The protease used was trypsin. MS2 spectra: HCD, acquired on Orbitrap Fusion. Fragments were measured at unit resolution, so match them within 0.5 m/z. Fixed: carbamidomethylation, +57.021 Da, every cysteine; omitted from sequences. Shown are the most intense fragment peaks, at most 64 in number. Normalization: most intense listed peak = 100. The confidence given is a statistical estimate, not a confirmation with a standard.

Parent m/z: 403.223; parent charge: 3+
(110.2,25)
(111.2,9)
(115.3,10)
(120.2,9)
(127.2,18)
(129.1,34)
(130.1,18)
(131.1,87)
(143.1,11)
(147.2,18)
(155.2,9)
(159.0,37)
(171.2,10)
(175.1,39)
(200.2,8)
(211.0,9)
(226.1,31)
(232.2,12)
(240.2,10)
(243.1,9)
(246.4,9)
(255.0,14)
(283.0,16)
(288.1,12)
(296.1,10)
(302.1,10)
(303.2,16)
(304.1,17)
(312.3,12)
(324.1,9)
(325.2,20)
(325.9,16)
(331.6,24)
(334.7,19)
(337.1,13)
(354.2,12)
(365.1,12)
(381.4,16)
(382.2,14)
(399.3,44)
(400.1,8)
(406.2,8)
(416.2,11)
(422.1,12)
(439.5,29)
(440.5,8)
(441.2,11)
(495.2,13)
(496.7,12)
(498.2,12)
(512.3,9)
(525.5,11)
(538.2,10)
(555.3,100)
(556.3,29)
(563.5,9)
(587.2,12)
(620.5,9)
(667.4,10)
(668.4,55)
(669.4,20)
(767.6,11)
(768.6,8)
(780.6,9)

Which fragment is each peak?
175.1 y1 +R; 312.3 y2 +H; 399.3 y3 +S; 498.2 y4 +V; 555.3 y5 +G; 668.4 y6 +L; 334.7 y6^2; 496.7 y9^2 +PQV; 525.5 y10^2 +G; 159.0 b2 +SA; 441.2 b5 +GPQ; 131.1 a2; 110.2 imm. H; 400.1 y3 M+1; 556.3 y5 M+1; 669.4 y6 M+1

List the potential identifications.
SAGPQVLGVSHR
Match probability: 99%

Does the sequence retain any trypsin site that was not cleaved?
Missed sites: 0.

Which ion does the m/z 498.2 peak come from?
Ion: y4. m/z: 498.2. Corresponds to the last 4 residues (VSHR), charge 1+.

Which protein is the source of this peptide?
ABC-type Co2+ transport system, periplasmic component (TK0001_4946, A0A2N9AW18), residues 262 to 273; it is shared, with other genes numbering 1.